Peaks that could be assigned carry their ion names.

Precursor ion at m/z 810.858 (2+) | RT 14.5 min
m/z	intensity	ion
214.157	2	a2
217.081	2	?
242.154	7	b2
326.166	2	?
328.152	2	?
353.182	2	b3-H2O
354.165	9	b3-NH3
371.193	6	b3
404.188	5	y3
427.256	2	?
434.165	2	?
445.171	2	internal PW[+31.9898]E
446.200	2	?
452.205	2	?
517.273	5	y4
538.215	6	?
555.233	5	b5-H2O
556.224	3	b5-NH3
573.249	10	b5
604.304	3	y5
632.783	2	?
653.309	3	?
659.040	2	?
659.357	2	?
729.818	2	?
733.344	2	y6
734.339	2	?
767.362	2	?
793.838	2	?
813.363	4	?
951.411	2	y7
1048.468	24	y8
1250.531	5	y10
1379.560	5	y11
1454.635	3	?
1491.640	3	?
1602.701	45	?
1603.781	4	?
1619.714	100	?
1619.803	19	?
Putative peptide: QLESDPW[+31.9898]ESINDR
Estimated confidence: high, 90%
PTMs: dioxidation on W7
Calculated monoisotopic mass: 1619.7063 Da
Intensity explained: 31%
Bond coverage: 8 of 12
Protein: 30S ribosomal protein S1 (Amuc_0247, B2UME1)
Residues: 429-441
Organism: Akkermansia muciniphila
Neutral mass: 1619.701 Da

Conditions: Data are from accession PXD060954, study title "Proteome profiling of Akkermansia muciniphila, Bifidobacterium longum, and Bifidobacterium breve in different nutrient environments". The material is from Akkermansia muciniphila ATCC BAA-835. The proteins underwent trypsin digestion. The measurements were made on timsTOF Pro.